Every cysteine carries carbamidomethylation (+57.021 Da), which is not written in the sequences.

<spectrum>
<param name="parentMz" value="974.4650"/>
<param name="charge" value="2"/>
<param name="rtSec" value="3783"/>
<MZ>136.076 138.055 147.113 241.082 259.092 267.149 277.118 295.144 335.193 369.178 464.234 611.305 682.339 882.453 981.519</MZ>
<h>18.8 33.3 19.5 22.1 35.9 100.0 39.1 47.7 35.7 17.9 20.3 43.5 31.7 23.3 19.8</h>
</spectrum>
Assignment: FFEEGVEEVSLAFESTK (0.99)
Mass error: +0.3 ppm; Explained intensity: 86%; Bond coverage: 8 of 16; Species: Equus caballus
Ions assigned: 147.113 [y1] | 241.082 [int. EE-H2O] | 259.092 [int. EE] | 267.149 [a2] | 277.118 [int. FE] | 295.144 [b2] | 335.193 [y3] | 464.234 [y4] | 611.305 [y5] | 682.339 [y6] | 882.453 [y8] | 981.519 [y9]

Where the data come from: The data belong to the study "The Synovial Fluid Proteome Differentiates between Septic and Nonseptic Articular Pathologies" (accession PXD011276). organism=Equus caballus. Experimental condition: material: synovial fluid; health: healthy; collection: post mortem, abattoir; extract: ProteoMiner low-abundance protein enrichment, on-bead tryptic digest. Digestion: trypsin. The peptides were measured on Q Exactive.